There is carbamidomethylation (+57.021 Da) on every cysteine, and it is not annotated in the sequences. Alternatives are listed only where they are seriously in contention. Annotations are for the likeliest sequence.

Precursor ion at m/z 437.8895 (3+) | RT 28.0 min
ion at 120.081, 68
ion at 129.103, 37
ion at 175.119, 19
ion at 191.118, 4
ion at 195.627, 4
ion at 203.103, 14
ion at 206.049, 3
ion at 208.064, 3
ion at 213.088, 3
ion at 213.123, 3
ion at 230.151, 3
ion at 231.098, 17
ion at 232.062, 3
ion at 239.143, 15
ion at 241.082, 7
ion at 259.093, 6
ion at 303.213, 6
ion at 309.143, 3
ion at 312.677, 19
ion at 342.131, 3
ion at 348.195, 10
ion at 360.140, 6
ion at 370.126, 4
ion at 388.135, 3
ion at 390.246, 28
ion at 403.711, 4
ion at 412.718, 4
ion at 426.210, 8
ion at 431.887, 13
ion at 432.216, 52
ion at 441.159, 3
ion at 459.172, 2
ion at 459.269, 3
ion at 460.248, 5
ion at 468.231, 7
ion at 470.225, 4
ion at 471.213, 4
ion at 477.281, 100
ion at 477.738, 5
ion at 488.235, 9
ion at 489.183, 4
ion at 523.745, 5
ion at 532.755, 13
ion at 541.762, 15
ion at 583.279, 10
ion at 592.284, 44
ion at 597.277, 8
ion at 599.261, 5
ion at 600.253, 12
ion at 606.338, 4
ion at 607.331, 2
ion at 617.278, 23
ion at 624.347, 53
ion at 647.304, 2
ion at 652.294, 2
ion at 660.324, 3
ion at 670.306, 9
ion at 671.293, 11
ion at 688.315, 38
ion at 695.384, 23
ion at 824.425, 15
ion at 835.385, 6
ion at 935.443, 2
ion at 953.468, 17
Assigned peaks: 120.081 is F immonium, 175.119 is y1+, 195.627 is y3++, 203.103 is int TE-CO, 213.088 is int TE-H2O, 213.123 is b2-NH3+, 230.151 is b2+, 231.098 is int TE, 239.143 is y4++, 241.082 is int EE-H2O, 259.093 is int EE, 303.213 is y2+, 309.143 is b5++, 312.677 is y5++, 342.131 is int TEE-H2O, 348.195 is y6++, 360.140 is int TEE, 370.126 is int EEE-H2O, 388.135 is int EEE, 390.246 is y3+, 403.711 is y7-H2O++, 412.718 is y7++, 431.887 is precursor-H2O+++, 432.216 is precursor-NH3+++, 459.172 is int EEEA, 459.269 is y4-H2O+, 460.248 is y4-NH3+, 468.231 is y8-H2O++, 470.225 is b4-H2O+, 471.213 is b4-NH3+, 477.281 is y4+, 488.235 is b4+, 489.183 is int TEEE, 532.755 is y9-H2O++, 541.762 is y9++, 583.279 is y10-H2O++, 592.284 is y10++, 600.253 is b5-NH3+, 606.338 is y5-H2O+, 617.278 is b5+, 624.347 is y5+, 660.324 is a6+, 670.306 is b6-H2O+, 671.293 is b6-NH3+, 688.315 is b6+, 695.384 is y6+, 824.425 is y7+, 835.385 is b7+, 953.468 is y8+
ID: KTEEEAFSSKR
How sure: near certain, 99%
Modified residues: none
Monoisotopic mass: 1310.6466 Da
Bond coverage: 10 of 10
Source protein: DCN1-like protein 4 (DCUN1D4, Q92564)
Position in protein: 95-105
Taxon: Homo sapiens
Residues the ladder does not order: none

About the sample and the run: The sample originates from Homo sapiens. The peptide ions were fragmented by HCD.